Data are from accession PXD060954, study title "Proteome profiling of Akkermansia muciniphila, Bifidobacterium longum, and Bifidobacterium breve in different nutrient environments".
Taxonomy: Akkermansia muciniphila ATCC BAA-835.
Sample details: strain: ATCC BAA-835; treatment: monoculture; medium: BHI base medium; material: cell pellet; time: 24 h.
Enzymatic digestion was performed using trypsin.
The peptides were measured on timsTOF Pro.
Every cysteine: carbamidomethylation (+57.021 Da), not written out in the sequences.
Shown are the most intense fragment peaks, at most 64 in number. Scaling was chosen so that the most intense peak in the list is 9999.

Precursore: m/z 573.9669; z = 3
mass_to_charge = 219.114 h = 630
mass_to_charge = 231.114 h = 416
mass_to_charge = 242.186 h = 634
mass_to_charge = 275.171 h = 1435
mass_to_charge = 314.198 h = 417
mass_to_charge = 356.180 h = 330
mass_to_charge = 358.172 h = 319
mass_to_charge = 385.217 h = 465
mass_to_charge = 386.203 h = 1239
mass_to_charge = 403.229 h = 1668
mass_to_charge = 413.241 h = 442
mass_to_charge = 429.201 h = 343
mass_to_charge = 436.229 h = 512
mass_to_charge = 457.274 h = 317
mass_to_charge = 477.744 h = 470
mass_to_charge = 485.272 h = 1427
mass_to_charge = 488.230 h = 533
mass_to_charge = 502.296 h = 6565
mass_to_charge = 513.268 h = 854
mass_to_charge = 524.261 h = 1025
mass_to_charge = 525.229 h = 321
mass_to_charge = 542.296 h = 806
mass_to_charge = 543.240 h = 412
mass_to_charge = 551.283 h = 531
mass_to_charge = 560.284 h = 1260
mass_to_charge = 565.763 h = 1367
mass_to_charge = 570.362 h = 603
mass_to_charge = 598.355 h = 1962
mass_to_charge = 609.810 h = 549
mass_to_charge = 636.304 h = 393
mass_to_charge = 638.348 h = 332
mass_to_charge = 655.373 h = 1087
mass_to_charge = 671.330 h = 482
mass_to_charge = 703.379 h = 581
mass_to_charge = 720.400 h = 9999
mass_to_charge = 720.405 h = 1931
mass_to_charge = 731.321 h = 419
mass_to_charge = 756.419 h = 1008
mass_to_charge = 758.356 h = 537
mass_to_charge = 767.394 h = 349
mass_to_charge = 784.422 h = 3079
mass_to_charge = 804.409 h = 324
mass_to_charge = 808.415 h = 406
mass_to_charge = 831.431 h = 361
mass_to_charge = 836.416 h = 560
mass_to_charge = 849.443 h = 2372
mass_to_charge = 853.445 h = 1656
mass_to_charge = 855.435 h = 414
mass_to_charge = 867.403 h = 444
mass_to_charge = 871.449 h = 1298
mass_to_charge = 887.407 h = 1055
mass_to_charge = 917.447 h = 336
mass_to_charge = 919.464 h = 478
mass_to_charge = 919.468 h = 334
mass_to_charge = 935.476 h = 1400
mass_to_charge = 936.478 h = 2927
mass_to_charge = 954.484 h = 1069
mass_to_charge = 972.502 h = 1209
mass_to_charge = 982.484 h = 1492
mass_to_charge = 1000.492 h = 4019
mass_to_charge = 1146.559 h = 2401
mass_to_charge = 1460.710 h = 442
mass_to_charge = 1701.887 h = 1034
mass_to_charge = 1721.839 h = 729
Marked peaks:
219.11 internal-FA
242.19 b2
275.17 y3
385.22 y4-H2O
386.20 y4-NH3
403.23 y4
436.23 b8 2+
457.27 a4
485.27 b4
502.30 y5
524.26 y10-H2O 2+
570.36 a5
598.36 b5
638.35 b6-NH3
655.37 b6
703.38 y7-NH3
720.41 y7
756.42 a7
767.39 b7-NH3
784.42 b7
831.43 y8-H2O
849.44 y8
853.45 b8-H2O
871.45 b8
936.48 y9
972.50 a9
982.48 b9-H2O
1000.49 b9
1460.71 y14-H2O
Interpretation: LKNELGESEFAVQGAK - 0.99
Mods: none | Chemical formula: C75H122N20O26 | Monoisotopic mass: 1718.8839 Da | Error: -2.9 ppm | Intensity explained: 57% | Bonds covered: 10 of 15 | Protein: HlyD family efflux transporter periplasmic adaptor subunit (Amuc_0694, B2UPZ6) | Neutral mass: 1718.879 Da